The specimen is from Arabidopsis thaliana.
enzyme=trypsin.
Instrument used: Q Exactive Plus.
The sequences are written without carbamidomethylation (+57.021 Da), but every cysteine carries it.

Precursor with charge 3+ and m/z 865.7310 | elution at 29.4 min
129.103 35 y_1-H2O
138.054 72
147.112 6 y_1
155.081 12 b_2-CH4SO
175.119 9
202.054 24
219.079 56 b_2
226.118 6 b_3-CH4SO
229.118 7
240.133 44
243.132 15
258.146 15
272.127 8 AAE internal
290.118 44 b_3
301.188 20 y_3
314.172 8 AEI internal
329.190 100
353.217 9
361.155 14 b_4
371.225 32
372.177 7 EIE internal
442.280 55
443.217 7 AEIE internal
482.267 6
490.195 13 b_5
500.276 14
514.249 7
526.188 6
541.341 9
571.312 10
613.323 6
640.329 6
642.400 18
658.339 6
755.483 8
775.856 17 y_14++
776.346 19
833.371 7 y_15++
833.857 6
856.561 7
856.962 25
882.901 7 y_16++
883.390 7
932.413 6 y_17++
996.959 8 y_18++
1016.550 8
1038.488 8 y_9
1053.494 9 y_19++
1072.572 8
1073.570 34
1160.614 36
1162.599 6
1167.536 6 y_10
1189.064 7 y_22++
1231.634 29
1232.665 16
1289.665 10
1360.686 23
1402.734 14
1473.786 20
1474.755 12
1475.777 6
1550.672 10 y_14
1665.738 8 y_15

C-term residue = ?
Lysine, written K.

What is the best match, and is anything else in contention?
#1 AM(ox)AAEIEVVDGPNDEGEM(ox)FTRPGK: very high, 99%

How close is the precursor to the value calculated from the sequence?
+3.2 ppm, based on a calculated m/z of 865.7282.

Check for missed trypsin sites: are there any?
Count: 0.

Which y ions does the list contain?
y1, y3, y9, y10, y14, y15, y16, y17, y18, y19 and y22.

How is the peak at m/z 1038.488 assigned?
That peak, m/z 1038.488, is y_9: the last 9 residues (GEMFTRPGK), charge 1+.